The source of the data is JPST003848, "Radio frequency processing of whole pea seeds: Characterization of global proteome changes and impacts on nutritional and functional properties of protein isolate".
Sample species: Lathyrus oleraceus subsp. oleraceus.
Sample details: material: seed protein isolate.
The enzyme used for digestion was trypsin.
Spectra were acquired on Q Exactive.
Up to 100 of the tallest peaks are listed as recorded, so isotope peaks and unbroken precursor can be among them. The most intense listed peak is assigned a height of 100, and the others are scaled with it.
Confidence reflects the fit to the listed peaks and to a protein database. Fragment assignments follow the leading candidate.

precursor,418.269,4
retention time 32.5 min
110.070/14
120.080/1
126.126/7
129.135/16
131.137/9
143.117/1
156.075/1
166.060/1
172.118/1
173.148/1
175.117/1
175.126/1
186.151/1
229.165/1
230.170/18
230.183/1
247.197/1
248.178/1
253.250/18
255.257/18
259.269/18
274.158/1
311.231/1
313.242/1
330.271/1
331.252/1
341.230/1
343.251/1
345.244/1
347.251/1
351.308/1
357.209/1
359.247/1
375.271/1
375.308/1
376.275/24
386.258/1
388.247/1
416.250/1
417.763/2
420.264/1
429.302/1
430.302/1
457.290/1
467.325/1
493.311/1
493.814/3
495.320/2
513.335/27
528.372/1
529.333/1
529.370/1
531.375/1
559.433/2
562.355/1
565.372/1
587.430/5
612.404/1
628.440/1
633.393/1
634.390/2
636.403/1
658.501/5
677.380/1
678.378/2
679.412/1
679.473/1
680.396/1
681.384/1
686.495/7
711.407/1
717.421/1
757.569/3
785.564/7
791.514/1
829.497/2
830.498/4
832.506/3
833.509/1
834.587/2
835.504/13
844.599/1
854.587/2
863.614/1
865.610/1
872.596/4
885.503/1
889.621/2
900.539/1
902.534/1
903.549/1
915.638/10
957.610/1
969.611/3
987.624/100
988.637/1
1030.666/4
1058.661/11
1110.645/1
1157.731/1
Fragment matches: 376.275: y1 +K[TMT6plex], 513.335: y2 +H, 612.404: y3 +V, 885.503: y6 +SDA, 587.430: b1 +[TMT6plex]-K[TMT6plex], 686.495: b2 +V, 785.564: b3 +V, 872.596: b4 +S, 987.624: b5 +D, 1058.661: b6 +A, 1157.731: b7 +V, 359.247: y1-NH3, 495.320: y2-H2O, 854.587: b4-H2O, 969.611: b5-H2O, 559.433: a1, 658.501: a2, 757.569: a3, 844.599: a4, 1030.666: a6, 110.070: immonium H, 230.170: intact tag, 126.126: reporter, 129.135: reporter, 131.137: reporter
Sequence: [TMT6plex]-K[TMT6plex]VVSDAVHK[TMT6plex]
How sure: almost certain
Mods: a TMT 6/10/11-plex tag on the N-terminus, a TMT 6/10/11-plex tag on K1 and a TMT 6/10/11-plex tag on K9
Monoisotopic mass: 1669.0495 Da
Matched intensity: 65%
Bond coverage: 8 of 8
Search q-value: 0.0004
Protein: Low-temperature-induced 65 kDa protein (KIW84_012911, A0A9D5BIT4)
Residues: 951-959
Species: Pisum sativum
Observed mass: 1669.047 Da
Residues the ladder does not order: none